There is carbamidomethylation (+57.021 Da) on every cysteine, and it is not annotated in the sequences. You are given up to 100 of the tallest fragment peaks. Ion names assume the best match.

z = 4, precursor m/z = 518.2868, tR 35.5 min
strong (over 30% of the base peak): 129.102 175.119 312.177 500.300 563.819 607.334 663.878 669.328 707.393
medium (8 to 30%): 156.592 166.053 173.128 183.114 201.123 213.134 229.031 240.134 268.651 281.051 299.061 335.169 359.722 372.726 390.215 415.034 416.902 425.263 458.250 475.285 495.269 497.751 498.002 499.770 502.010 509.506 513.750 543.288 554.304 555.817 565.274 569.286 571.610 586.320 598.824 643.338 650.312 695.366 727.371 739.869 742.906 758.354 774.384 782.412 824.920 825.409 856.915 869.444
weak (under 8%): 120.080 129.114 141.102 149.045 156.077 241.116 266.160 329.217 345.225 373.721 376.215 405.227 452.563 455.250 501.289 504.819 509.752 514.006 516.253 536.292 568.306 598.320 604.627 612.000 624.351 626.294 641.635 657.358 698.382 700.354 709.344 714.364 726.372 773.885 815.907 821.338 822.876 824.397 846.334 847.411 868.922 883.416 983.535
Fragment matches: 372.726 = y6(2+), 563.819 = y10(2+), 376.215 = y10(3+), 607.334 = y11(2+), 405.227 = y11(3+), 663.878 = y12(2+), 707.393 = y13(2+), 742.906 = y14(2+), 329.217 = b3, 586.320 = b5, 657.358 = b6, 129.102 = y1-H2O, 598.824 = y11-NH3(2+), 698.382 = y13-H2O(2+), 568.306 = b5-H2O, 569.286 = b5-NH3, 726.372 = b7-H2O, 129.114 = imm R
Top candidate: KSLEQASLSPLGDRRPSTK
Reliability: 90%
Modified residues: none
Calculated monoisotopic mass: 2069.1229 Da
Precursor error: -2.3 ppm
Explained intensity: 32%
Bonds covered: 7 of 18
Precursor neutral mass: 2069.118 Da
Further peaks fit a co-eluting peptide: KEVSM[+15.9949]DDHKLSLDELHR (4+), giving 175.119 = y1, 312.177 = y2, 425.263 = y3, 554.304 = y4, 669.328 = y5, 782.412 = y6, 821.338 = b7, 869.444 = y7

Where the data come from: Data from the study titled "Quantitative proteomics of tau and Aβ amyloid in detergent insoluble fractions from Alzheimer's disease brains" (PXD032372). Source organism: Homo sapiens. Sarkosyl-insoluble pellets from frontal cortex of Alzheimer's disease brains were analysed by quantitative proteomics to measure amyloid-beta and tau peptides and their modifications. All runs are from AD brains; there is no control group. Experimental condition: material: frontal cortex; clinical group: Alzheimer's disease. Proteolysis was carried out with Lys-N. The instrument in this experiment was Orbitrap Eclipse; ions were fragmented by HCD.